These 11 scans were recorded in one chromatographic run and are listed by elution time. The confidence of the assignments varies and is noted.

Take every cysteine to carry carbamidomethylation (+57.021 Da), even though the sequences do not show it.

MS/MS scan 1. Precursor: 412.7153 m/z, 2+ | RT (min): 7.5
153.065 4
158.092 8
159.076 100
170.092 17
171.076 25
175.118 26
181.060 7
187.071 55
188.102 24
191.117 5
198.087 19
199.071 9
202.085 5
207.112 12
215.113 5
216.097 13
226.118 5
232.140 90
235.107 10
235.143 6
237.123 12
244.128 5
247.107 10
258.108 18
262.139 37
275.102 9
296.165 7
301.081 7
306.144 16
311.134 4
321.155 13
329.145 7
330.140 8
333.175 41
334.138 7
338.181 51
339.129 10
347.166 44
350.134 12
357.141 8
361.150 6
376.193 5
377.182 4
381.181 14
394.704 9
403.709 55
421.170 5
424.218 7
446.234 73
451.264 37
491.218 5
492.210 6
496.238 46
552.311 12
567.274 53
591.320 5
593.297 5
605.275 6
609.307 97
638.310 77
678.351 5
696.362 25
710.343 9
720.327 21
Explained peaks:
| m/z | ion |
|---|---|
| 175.118 | y1 +R |
| 338.181 | y2 +Y |
| 451.264 | y3 +I |
| 552.311 | y4 +T |
| 696.362 | y6 +SG |
| 216.097 | b2 +QS |
| 158.092 | y1-NH3 |
| 321.155 | y2-NH3 |
| 591.320 | y5-H2O |
| 296.165 | y5-H2O(2+) |
| 678.351 | y6-H2O |
| 198.087 | b2-H2O |
| 199.071 | b2-NH3 |
| 357.141 | b4-NH3 |
| 188.102 | a2 |
| 403.709 | p-H2O(2+) |
Candidates, best first:
#1 QSGTIYR (confidence 95%)
Precursor mass error: -3.4 ppm; Explained intensity: 23%; From protein: SEH-associated protein 4 (SEA4, P38164)

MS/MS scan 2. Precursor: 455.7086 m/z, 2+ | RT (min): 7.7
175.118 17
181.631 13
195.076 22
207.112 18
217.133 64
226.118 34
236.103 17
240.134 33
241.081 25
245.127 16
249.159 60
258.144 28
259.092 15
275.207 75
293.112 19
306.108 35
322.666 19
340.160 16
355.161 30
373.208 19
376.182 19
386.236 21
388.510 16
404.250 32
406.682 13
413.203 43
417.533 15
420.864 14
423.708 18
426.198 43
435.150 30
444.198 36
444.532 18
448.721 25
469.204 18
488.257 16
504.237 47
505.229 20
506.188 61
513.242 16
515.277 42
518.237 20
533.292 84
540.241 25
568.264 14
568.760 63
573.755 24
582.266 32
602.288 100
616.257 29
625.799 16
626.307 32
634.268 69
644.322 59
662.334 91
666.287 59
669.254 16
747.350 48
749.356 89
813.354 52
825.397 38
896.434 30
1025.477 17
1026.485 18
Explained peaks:
| m/z | ion |
|---|---|
| 376.182 | y3 +NDK |
| 505.229 | y4 +E |
| 634.268 | y5 +E |
| 747.350 | y6 +L |
| 616.257 | y5-H2O |
| 249.159 | a2 |
Candidates, best first:
#1 YLEENDK (confidence 80%)
Looks chimeric with: NPQEAYEEEKK, charge 3, m/z 455.55; its peaks: y2 275.207, b3 340.160, y3 404.250, b4 469.204, y4 533.292, b5 540.241, y5 662.334, y6 825.397, y7 896.434, y8 1025.477

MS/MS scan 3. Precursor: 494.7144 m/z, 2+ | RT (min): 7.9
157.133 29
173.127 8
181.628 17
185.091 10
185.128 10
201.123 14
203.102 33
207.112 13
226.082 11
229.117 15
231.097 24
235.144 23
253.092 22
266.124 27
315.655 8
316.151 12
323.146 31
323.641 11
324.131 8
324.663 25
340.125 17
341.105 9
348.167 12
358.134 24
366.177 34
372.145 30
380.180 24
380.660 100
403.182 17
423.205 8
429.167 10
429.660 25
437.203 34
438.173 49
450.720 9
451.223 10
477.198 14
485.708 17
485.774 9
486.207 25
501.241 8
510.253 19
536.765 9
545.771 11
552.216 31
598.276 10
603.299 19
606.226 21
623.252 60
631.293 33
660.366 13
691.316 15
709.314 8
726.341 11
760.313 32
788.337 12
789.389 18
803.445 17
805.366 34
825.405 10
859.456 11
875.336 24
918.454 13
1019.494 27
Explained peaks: nothing assigned
Candidates, best first: unassigned

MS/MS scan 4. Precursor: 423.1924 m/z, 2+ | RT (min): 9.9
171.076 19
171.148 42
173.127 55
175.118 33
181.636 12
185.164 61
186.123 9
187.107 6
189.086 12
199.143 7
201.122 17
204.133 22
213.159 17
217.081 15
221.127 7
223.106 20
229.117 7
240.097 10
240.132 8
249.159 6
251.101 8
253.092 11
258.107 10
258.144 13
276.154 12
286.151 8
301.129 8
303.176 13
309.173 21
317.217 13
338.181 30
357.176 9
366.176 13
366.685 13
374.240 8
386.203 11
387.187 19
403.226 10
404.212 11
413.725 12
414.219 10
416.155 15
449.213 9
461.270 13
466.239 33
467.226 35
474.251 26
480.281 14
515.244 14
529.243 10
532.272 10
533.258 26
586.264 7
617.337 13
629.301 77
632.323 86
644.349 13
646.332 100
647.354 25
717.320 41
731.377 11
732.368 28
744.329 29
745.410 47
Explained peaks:
| m/z | ion |
|---|---|
| 175.118 | y1 +R |
| 338.181 | y2 +Y |
| 467.226 | y3 +E |
| 717.320 | y5 +SY |
| 449.213 | y3-H2O |
Candidates, best first:
#1 GASYEYR (confidence 65%)

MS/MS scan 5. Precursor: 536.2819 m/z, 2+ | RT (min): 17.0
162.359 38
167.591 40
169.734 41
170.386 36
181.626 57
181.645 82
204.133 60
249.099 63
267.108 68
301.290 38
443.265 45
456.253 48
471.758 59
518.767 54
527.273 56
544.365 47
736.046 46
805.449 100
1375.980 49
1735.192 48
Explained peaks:
| m/z | ion |
|---|---|
| 204.133 | y2 +GK |
| 805.449 | y8 |
| 471.758 | y9(2+) +H |
| 267.108 | b2 +EH |
| 249.099 | b2-H2O |
| 527.273 | p-H2O(2+) |
Candidates, best first:
#1 EHGFVNAIGK (confidence 75%)

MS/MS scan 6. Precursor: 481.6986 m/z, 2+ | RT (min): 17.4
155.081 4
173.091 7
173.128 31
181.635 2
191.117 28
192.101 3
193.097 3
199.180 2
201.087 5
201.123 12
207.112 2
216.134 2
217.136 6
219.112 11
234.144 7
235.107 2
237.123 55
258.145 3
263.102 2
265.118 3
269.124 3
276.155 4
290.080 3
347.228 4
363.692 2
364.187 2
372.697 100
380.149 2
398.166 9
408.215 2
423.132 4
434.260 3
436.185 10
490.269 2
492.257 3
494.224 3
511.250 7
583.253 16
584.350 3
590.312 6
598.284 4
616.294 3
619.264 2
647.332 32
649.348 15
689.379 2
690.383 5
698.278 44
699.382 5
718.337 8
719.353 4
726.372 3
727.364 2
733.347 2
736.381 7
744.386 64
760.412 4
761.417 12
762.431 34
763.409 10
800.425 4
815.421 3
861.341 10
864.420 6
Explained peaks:
| m/z | ion |
|---|---|
| 276.155 | y2 +EK |
| 436.185 | y3 +C |
| 583.253 | y4 +F |
| 698.278 | y5 +D |
| 861.341 | y6 +Y |
| 265.118 | b2 +TY |
| 380.149 | b3 +D |
| 258.145 | y2-H2O |
| 237.123 | a2 |
| 423.132 | int. DFC |
Candidates, best first:
#1 TYDFCEK (confidence 75%)
Looks chimeric with: FAPGNELSK, charge 2, m/z 481.75; its peaks: b2 219.112, y2 234.144, y3 347.228, y5 590.312, y6 647.332, y7 744.386, y8 815.421

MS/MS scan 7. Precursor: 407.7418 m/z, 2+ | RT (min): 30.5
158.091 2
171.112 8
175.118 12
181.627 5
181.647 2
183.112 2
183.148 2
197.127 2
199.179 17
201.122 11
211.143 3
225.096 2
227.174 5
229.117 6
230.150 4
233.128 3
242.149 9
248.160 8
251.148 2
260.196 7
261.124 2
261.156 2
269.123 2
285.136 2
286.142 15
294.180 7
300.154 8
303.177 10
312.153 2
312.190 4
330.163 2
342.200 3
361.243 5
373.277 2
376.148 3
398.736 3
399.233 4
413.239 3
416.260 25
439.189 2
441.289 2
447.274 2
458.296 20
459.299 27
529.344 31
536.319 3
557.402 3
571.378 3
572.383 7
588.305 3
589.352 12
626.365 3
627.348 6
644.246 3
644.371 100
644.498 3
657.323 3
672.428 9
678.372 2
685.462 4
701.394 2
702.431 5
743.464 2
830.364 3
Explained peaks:
| m/z | ion |
|---|---|
| 175.118 | y1 +R |
| 303.177 | y2 +Q |
| 416.260 | y3 +L |
| 529.344 | y4 +L |
| 644.371 | y5 +D |
| 171.112 | b2 +GI |
| 286.142 | b3 +D |
| 158.091 | y1-NH3 |
| 626.365 | y5-H2O |
| 627.348 | y5-NH3 |
| 398.736 | p-H2O(2+) |
| 199.179 | int. LL-CO |
| 201.122 | int. ID-CO |
| 227.174 | int. LL |
| 229.117 | int. ID |
| 242.149 | int. LQ |
| 342.200 | int. IDL |
Candidates, best first:
#1 GIDLLQR (confidence 75%)

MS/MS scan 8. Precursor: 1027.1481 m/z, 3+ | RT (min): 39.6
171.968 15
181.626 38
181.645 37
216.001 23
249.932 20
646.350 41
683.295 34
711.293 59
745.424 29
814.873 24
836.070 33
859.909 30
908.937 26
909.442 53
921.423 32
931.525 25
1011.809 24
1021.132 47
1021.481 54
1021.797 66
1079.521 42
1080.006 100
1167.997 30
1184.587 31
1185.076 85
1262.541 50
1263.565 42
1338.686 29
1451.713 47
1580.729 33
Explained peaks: nothing assigned
Candidates, best first: no confident match

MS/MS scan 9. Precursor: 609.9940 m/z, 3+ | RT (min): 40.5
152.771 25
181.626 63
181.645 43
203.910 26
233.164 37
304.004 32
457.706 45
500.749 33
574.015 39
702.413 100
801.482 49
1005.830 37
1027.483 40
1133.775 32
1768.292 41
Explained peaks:
| m/z | ion |
|---|---|
| 702.413 | y6 |
| 801.482 | y7 +V |
| 457.706 | b7(2+) |
| 1027.483 | b8 +L |
Candidates, best first:
#1 LNHRDDYLVSDLIVR (confidence 60%)

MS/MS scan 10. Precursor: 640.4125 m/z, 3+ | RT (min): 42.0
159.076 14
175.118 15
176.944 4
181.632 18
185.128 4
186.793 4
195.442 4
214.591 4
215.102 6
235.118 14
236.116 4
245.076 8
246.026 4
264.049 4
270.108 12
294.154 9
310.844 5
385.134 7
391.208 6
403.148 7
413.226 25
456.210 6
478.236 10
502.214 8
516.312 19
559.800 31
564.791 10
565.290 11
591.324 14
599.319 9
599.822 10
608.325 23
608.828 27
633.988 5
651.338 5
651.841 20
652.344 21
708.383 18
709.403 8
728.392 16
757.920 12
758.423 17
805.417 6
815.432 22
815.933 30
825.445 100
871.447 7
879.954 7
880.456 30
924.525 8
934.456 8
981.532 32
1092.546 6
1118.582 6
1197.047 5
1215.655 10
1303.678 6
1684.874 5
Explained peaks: nothing assigned
Candidates, best first: none found

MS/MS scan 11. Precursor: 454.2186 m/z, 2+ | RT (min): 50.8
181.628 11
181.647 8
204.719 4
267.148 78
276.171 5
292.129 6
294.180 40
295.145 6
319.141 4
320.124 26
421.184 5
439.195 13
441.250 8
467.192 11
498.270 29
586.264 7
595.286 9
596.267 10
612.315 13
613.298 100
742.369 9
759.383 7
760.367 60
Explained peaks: nothing assigned
Candidates, best first: unidentified

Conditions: The sample was obtained from Saccharomyces cerevisiae. Conditions of this sample: strain: BY4741; material: isolated vacuoles; genotype: vps35 deletion; time: stationary phase. Cleaved with trypsin. Fragment spectra were generated by HCD and measured on Orbitrap Eclipse.